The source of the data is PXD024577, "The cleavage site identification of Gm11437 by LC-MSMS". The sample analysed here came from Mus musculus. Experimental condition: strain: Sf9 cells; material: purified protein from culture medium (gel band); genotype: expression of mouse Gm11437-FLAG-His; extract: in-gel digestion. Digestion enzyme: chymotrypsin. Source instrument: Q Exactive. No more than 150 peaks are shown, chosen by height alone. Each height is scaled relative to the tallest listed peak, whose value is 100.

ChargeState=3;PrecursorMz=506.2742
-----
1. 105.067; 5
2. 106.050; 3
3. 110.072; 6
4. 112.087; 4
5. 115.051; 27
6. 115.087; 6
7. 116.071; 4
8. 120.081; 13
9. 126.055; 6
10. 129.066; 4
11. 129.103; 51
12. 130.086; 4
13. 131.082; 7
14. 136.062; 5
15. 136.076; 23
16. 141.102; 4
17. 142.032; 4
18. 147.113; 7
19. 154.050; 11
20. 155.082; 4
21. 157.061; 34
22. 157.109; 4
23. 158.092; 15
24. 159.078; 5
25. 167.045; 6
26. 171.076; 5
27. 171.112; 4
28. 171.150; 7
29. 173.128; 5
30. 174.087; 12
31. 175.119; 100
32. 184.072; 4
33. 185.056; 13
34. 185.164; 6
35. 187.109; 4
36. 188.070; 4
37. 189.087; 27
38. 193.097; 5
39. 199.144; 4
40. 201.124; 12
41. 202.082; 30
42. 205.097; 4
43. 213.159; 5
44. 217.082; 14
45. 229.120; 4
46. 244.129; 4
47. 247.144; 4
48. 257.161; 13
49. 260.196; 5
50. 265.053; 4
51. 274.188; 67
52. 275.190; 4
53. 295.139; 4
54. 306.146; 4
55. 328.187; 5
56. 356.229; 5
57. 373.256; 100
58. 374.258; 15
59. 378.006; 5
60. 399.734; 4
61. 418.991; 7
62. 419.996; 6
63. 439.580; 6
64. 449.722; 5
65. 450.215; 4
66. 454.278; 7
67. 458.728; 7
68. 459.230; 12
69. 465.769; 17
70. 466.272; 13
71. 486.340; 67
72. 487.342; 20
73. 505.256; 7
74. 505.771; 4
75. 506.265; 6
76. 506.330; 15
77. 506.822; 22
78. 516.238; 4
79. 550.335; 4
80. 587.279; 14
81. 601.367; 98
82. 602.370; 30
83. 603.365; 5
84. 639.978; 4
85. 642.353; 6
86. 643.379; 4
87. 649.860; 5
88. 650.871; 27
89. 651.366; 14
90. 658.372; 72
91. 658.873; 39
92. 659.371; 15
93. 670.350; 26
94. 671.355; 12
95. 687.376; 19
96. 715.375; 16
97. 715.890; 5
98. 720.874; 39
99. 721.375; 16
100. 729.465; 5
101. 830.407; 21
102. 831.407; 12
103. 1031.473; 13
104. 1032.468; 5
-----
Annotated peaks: 175.119 (y1 +R), 274.188 (y2 +V), 373.256 (y3 +V), 486.340 (y4 +L), 601.367 (y5 +D), 729.465 (y6 +K), 465.769 (y8++ +SN), 650.871 (y11++ +DVR), 217.082 (b2 +SE), 587.279 (b5 +DVR), 458.728 (b8++ +SNK), 1031.473 (b9 +D), 516.238 (b9++), 157.109 (y1-H2O), 158.092 (y1-NH3), 257.161 (y2-NH3), 356.229 (y3-NH3), 642.353 (y11-NH3++), 449.722 (b8-H2O++), 450.215 (b8-NH3++), 189.087 (a2), 171.150 (int VV-CO), 174.087 (int SN-CO), 184.072 (int SN-H2O), 185.164 (int LV-CO), 199.144 (int VV), 201.124 (int DL-CO), 202.082 (int SN), 213.159 (int LV), 229.120 (int DL), 244.129 (int KD), 328.187 (int DLV), 112.087 (immonium R-NH3), 275.190 (y2 M+1), 374.258 (y3 M+1), 466.272 (y8++ M+1), 487.342 (y4 M+1), 602.370 (y5 M+1), 1032.468 (b9 M+1)
Leading candidate: SEDVRSNKDLVVR (confidence 99%)
Mods: none
Monoisotopic mass: 1515.8005 Da
Error: +0.2 ppm
Matched intensity: 52%
Bonds covered: 8 of 12
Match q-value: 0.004
Residues whose order the peaks leave open: S1-E2, D3-R5, S6-N7